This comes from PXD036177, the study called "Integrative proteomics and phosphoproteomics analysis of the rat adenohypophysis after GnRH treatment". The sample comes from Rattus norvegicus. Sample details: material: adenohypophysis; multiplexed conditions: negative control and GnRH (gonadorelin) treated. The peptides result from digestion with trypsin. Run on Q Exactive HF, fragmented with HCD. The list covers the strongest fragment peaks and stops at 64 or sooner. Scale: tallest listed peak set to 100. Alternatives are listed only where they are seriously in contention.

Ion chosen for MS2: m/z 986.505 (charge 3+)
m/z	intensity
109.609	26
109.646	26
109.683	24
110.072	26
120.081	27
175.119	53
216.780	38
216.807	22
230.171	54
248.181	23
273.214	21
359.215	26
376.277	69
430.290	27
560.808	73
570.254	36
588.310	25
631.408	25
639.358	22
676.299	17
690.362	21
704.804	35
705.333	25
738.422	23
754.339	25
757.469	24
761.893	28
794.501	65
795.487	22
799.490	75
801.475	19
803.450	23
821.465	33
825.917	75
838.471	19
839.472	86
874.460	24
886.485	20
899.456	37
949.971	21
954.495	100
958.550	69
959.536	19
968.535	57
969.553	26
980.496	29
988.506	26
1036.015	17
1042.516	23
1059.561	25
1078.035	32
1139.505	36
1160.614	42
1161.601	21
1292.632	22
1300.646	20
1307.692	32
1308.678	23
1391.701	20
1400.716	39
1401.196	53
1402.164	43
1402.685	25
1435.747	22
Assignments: 120.081 imm F | 175.119 y1 | 230.171 intact tag | 359.215 b1 | 560.808 b6^2+ | 690.362 y6 | 705.333 b8^2+ | 761.893 b9^2+ | 803.450 y7 | 825.917 b10^2+ | 899.456 b11^2+ | 949.971 b12^2+ | 980.496 precursor-H2O^3+ | 1042.516 b14^2+ | 1059.561 y10 | 1078.035 b15^2+ | 1160.614 y11 | 1161.601 b17-NH3^2+ | 1307.692 y12 | 1435.747 y13
Possible identities:
1. (+229.16)-EGMTK(+229.16)DEC(+57.02)LQFTANALALAMER, almost certain
Mods: a TMT 6/10/11-plex tag on the N-terminus, a TMT 6/10/11-plex tag on K5 and carbamidomethylation on C8; Chemical formula: C120[13C]8H211N31[15N]2O40S3; Explained intensity: 32%; Backbone bonds with an ion: 11 of 21; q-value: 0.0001